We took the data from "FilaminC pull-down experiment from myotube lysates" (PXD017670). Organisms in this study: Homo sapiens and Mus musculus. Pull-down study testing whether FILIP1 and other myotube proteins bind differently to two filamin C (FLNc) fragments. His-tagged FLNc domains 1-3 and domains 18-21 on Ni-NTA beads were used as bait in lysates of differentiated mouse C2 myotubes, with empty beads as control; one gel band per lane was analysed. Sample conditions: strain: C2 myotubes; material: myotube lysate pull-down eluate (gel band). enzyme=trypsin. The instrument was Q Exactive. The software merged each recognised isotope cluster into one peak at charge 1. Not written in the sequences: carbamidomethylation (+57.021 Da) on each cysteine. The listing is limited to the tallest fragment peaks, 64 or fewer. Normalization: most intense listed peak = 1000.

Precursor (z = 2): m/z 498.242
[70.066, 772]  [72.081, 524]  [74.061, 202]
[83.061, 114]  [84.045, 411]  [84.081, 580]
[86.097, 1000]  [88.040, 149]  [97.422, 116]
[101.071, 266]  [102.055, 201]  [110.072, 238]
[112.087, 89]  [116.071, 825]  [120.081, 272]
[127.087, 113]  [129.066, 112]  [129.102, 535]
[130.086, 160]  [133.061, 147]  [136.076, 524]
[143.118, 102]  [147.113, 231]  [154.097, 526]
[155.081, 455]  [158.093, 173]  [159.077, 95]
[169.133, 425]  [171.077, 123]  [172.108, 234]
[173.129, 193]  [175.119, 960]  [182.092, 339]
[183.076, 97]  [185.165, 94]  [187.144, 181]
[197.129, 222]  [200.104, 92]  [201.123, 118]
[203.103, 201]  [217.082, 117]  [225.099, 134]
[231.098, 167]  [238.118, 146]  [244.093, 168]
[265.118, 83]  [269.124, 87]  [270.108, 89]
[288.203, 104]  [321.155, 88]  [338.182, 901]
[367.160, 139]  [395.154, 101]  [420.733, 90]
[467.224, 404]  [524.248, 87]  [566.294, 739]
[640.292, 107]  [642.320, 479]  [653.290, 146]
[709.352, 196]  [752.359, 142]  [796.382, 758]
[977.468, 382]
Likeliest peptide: QASE(+14.02)VEYR
Reliability: very likely, 90%
Molecular formula: C42H66N12O16
Calculated mass: 994.4720 Da
Intensity explained: 40%
Labelled peaks:
175.119,y1
338.182,y2
467.224,y3
566.294,y4
709.352,y5
796.382,y6
200.104,b2
158.093,y1-NH3
321.155,y2-NH3
182.092,b2-H2O
183.076,b2-NH3
269.124,b3-H2O
270.108,b3-NH3
640.292,b6-H2O
101.071,a1
172.108,a2
72.081,immonium V
84.045,immonium E-H2O
102.055,immonium E
112.087,immonium R-NH3
136.076,immonium Y